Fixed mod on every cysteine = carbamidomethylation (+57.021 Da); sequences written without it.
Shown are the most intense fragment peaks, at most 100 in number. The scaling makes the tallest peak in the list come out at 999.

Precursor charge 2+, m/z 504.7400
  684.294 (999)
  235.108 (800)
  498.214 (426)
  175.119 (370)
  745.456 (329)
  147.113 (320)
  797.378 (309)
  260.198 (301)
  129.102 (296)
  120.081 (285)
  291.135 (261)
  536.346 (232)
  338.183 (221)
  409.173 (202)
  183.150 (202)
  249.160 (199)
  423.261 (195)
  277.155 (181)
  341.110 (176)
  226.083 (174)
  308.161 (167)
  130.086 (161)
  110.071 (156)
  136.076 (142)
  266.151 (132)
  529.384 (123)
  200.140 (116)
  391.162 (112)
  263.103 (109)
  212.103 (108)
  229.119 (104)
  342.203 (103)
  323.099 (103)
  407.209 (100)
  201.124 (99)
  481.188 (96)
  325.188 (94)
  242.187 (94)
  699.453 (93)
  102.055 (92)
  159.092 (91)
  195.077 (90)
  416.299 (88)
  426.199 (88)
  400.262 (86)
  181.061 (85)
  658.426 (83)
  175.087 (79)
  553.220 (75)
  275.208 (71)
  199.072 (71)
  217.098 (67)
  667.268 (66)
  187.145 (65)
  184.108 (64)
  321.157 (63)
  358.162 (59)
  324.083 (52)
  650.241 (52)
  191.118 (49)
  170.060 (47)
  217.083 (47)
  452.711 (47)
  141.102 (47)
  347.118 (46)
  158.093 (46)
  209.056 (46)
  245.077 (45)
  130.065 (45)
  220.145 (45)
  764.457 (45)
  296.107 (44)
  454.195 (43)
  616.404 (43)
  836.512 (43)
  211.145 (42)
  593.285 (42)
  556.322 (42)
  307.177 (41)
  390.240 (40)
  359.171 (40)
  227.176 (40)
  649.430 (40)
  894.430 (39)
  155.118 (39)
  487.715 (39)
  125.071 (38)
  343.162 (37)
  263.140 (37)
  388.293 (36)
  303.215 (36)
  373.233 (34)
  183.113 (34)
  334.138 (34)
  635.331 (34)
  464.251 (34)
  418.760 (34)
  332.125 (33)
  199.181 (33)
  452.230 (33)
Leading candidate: NPIWCYR
Confidence: 99%
Monoisotopic mass: 1007.4647 Da
Error: +0.7 ppm
Matched intensity: 29%
Bonds covered: 6 of 6
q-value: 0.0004
From protein: Tetratricopeptide repeat protein (HMPREF0397_1750, D5REW5)
Taxon: Fusobacterium nucleatum
Measured neutral mass: 1007.465 Da
Fragment assignments: 136.076 [immonium Y], 158.093 [y1-NH3], 159.092 [immonium W], 175.119 [y1], 184.108 [a2], 195.077 [b2-NH3], 212.103 [b2], 307.177 [b3-H2O], 308.161 [b3-NH3], 321.157 [y2-NH3], 325.188 [b3], 334.138 [y4-NH3++], 338.183 [y2], 481.188 [y3-NH3], 498.214 [y3], 667.268 [y4-NH3], 684.294 [y4], 797.378 [y5], 894.430 [y6]

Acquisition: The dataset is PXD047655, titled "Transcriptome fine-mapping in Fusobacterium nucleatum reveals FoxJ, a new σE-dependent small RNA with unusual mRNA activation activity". The sample was taken from Fusobacterium nucleatum subsp. nucleatum ATCC 23726. Sample details: strain: ATCC 23726; material: cells; genome: NZ_CP028109.1. Cleavage enzyme: trypsin. The instrument was Orbitrap Fusion, and the fragmentation method was HCD.